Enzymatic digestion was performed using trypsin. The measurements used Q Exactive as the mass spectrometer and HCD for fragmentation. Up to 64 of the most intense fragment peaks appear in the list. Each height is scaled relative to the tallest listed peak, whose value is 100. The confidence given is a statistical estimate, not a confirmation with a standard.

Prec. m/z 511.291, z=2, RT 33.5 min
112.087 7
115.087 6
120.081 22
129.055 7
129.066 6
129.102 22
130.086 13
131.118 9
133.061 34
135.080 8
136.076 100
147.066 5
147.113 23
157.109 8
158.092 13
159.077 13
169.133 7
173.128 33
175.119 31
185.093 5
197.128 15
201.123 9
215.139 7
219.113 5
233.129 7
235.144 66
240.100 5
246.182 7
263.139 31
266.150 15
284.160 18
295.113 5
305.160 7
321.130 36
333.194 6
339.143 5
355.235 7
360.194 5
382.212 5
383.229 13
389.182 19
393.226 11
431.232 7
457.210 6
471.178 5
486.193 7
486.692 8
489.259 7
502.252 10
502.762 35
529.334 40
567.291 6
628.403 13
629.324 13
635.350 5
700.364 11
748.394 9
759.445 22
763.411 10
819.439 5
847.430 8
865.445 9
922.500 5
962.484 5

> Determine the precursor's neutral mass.
First m/z − 1.00728, then × 2: 1020.567 Da.

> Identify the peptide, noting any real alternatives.
VYMVPSVVK
Estimated probability: 0.99
Runners-up: none in contention

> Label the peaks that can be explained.
129.10 -> y1-H2O, 130.09 -> y1-NH3, 136.08 -> imm. Y, 147.11 -> y1, 235.14 -> a2, 246.18 -> y2, 263.14 -> b2, 266.15 -> int(VPS-H2O), 284.16 -> int(VPS), 383.23 -> int(VPSV), 529.33 -> y5, 628.40 -> y6, 759.45 -> y7, 922.50 -> y8
Looks chimeric with: RTELEAFR, charge 2, m/z 511.28; its peaks: 175.12 -> y1, 393.23 -> y3, 629.32 -> b5, 635.35 -> y5, 700.36 -> b6, 847.43 -> b7, 865.45 -> y7